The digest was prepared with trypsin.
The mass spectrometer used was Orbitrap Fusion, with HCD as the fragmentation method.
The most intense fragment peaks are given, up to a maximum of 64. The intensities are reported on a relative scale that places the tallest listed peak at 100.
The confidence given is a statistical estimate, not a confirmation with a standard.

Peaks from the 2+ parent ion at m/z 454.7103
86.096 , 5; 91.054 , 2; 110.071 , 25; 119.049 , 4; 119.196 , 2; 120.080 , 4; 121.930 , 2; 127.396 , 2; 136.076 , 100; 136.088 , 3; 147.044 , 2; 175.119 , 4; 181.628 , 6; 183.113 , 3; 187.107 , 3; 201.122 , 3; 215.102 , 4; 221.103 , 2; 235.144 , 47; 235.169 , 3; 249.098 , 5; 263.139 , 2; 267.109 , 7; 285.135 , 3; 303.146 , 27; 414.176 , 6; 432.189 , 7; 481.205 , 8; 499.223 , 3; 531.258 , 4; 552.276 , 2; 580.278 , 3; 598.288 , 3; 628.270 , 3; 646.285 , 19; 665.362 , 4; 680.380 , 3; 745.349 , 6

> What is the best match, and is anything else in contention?
YVDVEHF (99%)

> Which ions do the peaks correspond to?
y_2 (303.146), y_3 (432.189), y_4 (531.258), y_5 (646.285), y_6 (745.349), b_2 (263.139), y_2-H2O (285.135), y_3-H2O (414.176), y_5-H2O (628.270), a_2 (235.144), internal-VD-CO (187.107), internal-VD (215.102), internal-EH-H2O (249.098), internal-EH (267.109), internal-DVEH (481.205), Imm-H (110.071), Imm-F (120.080), Imm-Y (136.076)